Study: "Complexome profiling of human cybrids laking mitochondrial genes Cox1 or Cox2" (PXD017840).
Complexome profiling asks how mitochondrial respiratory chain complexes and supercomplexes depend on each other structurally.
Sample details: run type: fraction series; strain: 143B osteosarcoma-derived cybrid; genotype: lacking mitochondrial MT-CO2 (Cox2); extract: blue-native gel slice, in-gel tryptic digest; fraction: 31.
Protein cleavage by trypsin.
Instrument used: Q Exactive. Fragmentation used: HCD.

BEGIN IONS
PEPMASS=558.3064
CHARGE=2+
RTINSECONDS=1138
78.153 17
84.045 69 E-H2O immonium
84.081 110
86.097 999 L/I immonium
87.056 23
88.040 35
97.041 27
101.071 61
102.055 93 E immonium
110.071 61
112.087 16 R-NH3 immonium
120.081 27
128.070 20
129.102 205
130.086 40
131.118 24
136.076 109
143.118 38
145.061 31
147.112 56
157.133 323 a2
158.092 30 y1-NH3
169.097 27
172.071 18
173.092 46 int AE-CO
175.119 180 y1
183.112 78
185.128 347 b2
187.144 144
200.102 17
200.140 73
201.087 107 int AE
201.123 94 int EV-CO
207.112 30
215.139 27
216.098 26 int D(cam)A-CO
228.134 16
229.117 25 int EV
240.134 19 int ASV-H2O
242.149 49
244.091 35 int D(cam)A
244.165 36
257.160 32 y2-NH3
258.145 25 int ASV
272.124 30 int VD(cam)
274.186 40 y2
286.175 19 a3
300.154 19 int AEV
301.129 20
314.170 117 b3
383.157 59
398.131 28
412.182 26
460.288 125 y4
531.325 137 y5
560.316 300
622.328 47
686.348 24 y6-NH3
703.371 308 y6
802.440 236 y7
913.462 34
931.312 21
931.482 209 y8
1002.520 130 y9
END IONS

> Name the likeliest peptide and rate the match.
IAEVD(cam)ASVVR
ID confidence: strong, 90%